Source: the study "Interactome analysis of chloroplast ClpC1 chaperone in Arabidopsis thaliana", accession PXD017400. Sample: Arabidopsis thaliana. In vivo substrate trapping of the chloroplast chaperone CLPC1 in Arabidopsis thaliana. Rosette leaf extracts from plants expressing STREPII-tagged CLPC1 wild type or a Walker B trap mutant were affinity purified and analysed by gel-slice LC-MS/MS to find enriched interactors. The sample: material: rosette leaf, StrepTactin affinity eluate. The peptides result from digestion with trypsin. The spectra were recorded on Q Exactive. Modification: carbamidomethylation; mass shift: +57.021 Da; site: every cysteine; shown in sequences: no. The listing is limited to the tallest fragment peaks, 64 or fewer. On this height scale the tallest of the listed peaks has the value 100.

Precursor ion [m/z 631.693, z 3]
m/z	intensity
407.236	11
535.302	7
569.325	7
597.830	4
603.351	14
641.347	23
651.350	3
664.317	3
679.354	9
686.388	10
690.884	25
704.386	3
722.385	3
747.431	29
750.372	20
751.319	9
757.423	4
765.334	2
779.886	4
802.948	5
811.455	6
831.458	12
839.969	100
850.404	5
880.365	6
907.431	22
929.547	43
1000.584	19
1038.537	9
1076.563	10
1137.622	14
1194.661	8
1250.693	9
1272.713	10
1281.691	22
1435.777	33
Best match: TLGQLVSGHAPTKPVYPK (secure)
PTMs: none | Elemental formula: C87H141N23O24 | Calculated monoisotopic mass: 1892.0520 Da | Explained intensity: 66% | Bonds covered: 11 of 17 | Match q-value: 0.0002 | Observed mass: 1892.057 Da | Order not shown by the fragments: T1-L2, P11-K13, P14-V15, Y16-K18
Fragment assignments: 407.236 y3, 569.325 y10 2+, 597.830 y11 2+, 603.351 y5, 641.347 y12 2+, 686.388 internal PTKPVY, 690.884 y13 2+, 747.431 y14 2+, 802.948 y15-NH3 2+, 811.455 y15 2+, 831.458 y16-NH3 2+, 839.969 y16 2+, 929.547 y8, 1000.584 y9, 1194.661 y11, 1272.713 b13-H2O, 1281.691 y12